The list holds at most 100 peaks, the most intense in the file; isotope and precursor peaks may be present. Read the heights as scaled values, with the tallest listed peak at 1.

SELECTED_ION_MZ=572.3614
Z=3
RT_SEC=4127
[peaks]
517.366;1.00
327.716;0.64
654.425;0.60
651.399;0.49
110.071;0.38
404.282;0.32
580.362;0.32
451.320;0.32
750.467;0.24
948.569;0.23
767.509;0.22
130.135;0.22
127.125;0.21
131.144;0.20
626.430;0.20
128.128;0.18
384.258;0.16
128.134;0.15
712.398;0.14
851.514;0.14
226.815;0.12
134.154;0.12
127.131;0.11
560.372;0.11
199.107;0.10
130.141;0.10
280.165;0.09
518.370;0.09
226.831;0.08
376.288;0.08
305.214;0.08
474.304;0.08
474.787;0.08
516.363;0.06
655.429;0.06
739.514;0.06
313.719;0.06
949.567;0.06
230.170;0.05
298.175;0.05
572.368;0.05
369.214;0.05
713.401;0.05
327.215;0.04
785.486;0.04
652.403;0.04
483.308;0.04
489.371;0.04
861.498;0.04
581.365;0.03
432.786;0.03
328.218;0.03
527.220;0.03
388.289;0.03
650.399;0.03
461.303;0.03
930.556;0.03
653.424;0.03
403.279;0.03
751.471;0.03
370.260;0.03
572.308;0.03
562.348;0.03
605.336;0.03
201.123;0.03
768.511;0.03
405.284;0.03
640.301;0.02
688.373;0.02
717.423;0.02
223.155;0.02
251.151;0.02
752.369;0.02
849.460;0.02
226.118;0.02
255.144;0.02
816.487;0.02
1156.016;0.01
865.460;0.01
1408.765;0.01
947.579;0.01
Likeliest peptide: [TMTpro]-VLHLPTVAEK[TMTpro]
ID confidence: 0.99
Close rivals: -
Modifications: a TMTpro tag on the N-terminus and a TMTpro tag on K10
Formula: C67[13C]14H137N15[15N]4O20
Matched intensity: 85%
Bond coverage: 9 of 9
Residues whose order the peaks leave open: none
Fragment ions:
  451.320 y1
  580.362 y2
  651.399 y3
  750.467 y4
  851.514 y5
  948.569 y6
  474.787 y6^2+
  404.282 b1
  517.366 b2
  654.425 b3
  327.716 b3^2+
  767.509 b4
  384.258 b4^2+
  432.786 b5^2+
  483.308 b6^2+
  562.348 y2-H2O
  930.556 y6-H2O
  474.304 b6-H2O^2+
  376.288 a1
  489.371 a2
  626.430 a3
  739.514 a4
  199.107 int(PT)
  201.123 int(TV)
  223.155 int(LH-CO)
  251.151 int(LH)
  280.165 int(PTV-H2O)
  298.175 int(PTV)
  369.214 int(PTVA)
  110.071 immonium H
  305.214 intact tag
  127.125 reporter ion
  127.131 reporter ion
  128.128 reporter ion
  128.134 reporter ion
  130.135 reporter ion
  130.141 reporter ion
  131.144 reporter ion
  134.154 reporter ion
  328.218 b3^2+ 13C
  405.284 b1 13C
  518.370 b2 13C
  581.365 y2 13C
  652.403 y3 13C
  655.429 b3 13C
  751.471 y4 13C
  768.511 b4 13C
  949.567 y6 13C

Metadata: Protease for the digest: trypsin. Measurements were performed with Orbitrap Fusion Lumos as the instrument.